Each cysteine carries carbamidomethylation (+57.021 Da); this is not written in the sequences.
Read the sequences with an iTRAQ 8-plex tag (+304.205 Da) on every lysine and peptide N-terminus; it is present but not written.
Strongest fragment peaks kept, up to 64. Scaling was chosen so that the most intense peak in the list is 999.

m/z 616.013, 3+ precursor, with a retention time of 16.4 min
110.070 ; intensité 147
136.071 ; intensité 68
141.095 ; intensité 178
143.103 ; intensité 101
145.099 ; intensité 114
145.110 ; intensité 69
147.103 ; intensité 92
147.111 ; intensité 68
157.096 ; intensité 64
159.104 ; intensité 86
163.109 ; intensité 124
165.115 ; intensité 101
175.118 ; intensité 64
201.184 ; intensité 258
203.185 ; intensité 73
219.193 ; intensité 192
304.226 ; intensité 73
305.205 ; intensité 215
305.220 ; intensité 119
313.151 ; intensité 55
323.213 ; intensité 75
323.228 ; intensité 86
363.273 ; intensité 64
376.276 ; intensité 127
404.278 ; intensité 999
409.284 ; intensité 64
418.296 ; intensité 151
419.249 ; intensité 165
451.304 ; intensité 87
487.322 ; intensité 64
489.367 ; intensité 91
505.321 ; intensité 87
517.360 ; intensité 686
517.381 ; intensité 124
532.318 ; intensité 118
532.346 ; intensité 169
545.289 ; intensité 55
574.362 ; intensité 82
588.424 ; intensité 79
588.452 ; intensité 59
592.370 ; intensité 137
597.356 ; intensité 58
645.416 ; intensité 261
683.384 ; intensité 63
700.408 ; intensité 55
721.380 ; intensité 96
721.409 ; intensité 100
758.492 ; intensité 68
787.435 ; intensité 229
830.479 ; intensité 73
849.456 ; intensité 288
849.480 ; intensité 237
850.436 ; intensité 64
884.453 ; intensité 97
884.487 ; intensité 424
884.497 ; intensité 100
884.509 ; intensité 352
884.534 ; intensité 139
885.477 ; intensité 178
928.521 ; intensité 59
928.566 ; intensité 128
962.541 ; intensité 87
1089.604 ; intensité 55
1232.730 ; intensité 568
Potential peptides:
* ISSEQLPSQQGIVR (0.90)
Molecular formula: C72[13C]7H136N23[15N]O26; Calculated mass: 1845.0263 Da; Matched intensity: 15%; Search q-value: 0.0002; Residues the ladder does not order: Q9-V13
Fragment ions: b5 at 849.456, y7 at 787.435, b1 at 418.296, b3 at 592.370, b4 at 721.409, y8 at 884.497, b6 at 962.541, b2 at 505.321, y1 at 175.118, b2-H2O at 487.322, y6-NH3 at 683.384, y6 at 700.408

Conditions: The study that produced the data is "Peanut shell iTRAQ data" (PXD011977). Sample from Arachis hypogaea. Conditions of this sample: run type: fraction series; material: shell; extract: high-pH reversed-phase peptide fraction; itraq channels: mixed treatment conditions. Digestion: trypsin. Instrument: TripleTOF 5600.